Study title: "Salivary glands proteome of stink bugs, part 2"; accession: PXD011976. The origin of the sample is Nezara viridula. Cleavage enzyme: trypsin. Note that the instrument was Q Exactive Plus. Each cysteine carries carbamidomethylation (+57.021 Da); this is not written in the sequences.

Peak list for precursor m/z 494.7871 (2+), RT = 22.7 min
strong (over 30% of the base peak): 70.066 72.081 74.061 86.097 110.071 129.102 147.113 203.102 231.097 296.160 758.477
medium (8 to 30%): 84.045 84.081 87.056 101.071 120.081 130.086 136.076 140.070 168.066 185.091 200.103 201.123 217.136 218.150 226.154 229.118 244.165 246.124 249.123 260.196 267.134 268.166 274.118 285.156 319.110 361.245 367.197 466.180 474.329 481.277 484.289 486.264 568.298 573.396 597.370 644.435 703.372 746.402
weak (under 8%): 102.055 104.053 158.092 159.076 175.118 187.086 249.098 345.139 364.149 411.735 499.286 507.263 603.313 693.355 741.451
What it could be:
- TENAVITIK	firm, 99%
Mods: none | Molecular formula: C43H77N11O15 | Calculated mass: 987.5601 Da | Error: -0.4 ppm | From protein: Gelsolin-like domain-containing protein (NEZAVI_LOCUS11193, A0A9P0HHX9) | Residues: 712-720 | Protein's organism: Nezara viridula | Measured neutral mass: 987.560 Da | Stretches of unproven order: T1-E2
Matched peaks: [(72.081, "V immonium"), (74.061, "a1"), (84.045, "E-H2O immonium"), (84.081, "K-NH3 immonium"), (86.097, "L/I immonium"), (87.056, "N immonium"), (102.055, "E immonium"), (129.102, "y1-H2O"), (130.086, "y1-NH3"), (147.113, "y1"), (203.102, "a2"), (231.097, "b2"), (260.196, "y2"), (285.156, "NAV internal"), (345.139, "b3"), (361.245, "y3"), (474.329, "y4"), (573.396, "y5"), (644.435, "y6"), (741.451, "y7-NH3"), (758.477, "y7")]